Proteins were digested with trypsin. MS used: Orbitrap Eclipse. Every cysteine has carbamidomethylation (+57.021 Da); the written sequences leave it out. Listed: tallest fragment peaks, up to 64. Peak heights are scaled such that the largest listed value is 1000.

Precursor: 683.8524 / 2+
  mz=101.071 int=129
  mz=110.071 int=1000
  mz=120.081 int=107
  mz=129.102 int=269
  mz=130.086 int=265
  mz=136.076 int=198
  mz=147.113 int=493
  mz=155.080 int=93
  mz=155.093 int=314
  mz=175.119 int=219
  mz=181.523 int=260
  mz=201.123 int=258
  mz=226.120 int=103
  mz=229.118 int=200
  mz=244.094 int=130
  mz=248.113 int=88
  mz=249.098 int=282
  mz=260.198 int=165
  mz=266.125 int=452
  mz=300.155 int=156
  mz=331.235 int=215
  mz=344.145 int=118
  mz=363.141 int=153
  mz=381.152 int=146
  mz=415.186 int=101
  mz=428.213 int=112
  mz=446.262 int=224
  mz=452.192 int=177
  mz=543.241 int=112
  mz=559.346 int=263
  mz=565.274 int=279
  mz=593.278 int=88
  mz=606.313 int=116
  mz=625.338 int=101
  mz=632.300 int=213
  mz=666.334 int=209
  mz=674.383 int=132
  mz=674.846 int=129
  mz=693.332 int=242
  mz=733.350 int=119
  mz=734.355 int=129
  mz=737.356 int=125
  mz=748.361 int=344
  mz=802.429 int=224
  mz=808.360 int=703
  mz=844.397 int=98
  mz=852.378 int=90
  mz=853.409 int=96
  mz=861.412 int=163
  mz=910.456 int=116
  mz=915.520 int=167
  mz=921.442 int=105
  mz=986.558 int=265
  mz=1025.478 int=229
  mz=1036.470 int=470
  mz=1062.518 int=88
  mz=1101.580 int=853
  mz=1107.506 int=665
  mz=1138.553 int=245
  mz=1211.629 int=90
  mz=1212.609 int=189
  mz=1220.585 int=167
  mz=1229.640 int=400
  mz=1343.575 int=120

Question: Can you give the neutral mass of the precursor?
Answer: Using (m/z − 1.00728) × 2, the mass is 1365.690 Da.

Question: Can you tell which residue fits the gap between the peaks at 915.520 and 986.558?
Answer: Here the gap is 71.038, a match for alanine (A) with its residue mass of 71.037.

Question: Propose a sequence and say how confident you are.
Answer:
#1 HQDALQDIDAIK (very high)

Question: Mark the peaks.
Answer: imm. H 110.071, y10 1101.580, b7 808.360, b10 1107.506, y1 147.113, b9 1036.470, b2 266.125, y11 1229.640, b2-NH3 249.098, b5 565.274, y1-H2O 129.102, y1-NH3 130.086, y9 986.558, y5 559.346, int. DI-CO 201.123, b6 693.332, y7 802.429, y4 446.262, y3 331.235, int. DI 229.118, y11-NH3 1212.609, b4 452.192, b11 1220.585, y8 915.520, y2 260.198, int. DAL 300.155, b3-H2O 363.141, b3 381.152, int. QD 244.094, p-H2O 2+ 674.846, imm. Q 101.071, int. DID 344.145, y11-H2O 2+ 606.313, int. QDAL 428.213, b8 921.442, int. DIDA 415.186, y11-H2O 1211.629, b2-H2O 248.113

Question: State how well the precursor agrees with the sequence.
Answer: Calculation gives m/z 683.8517, hence an error of +1.0 ppm.